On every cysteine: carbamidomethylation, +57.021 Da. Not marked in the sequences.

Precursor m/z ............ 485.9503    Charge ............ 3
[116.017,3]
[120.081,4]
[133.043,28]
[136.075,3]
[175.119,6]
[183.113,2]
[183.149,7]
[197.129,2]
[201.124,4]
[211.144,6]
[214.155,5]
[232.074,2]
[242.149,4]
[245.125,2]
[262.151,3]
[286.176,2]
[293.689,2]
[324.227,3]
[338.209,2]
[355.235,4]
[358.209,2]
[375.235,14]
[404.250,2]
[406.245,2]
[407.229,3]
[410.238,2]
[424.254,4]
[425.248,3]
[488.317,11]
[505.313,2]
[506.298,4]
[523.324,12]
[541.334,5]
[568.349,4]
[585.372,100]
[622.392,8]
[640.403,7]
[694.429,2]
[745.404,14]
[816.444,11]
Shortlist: {"QILSVVACPLLSR": "high"}
Formula: C64H114N18O18S
Monoisotopic mass: 1454.8279 Da
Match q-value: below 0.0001
From protein: 3'(2'),5'-bisphosphate nucleotidase (SMACR_04112, A0A8S8ZIN2)
Species: Sordaria macrospora
Measured neutral mass: 1454.829 Da
Assignments: imm C(cam) = 133.043 | y1 = 175.119 | internal LS-18 = 183.113 | internal PL-28 = 183.149 | internal LS = 201.124 | internal PL = 211.144 | a2 = 214.155 | internal AC = 232.074 | b2 = 242.149 | y2-17 = 245.125 | y2 = 262.151 | internal SVV = 286.176 | internal PLL = 324.227 | b3-17 = 338.209 | b3 = 355.235 | y3-17 = 358.209 | y3 = 375.235 | b4-18 = 424.254 | y4 = 488.317 | b5-18 = 523.324 | b5 = 541.334 | y5-17 = 568.349 | y5 = 585.372 | b6-18 = 622.392 | b6 = 640.403 | y6 = 745.404 | y7 = 816.444

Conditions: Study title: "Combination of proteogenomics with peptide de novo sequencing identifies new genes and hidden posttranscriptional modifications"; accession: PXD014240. Sample: Sordaria macrospora. The sample: strain: R19027 (wild type); genotype: wild type; genome: PRJNA391581; material: mycelium; time: 7 days; medium: BMM liquid medium; method: trypsin digestion, pH 8. Protein cleavage by trypsin.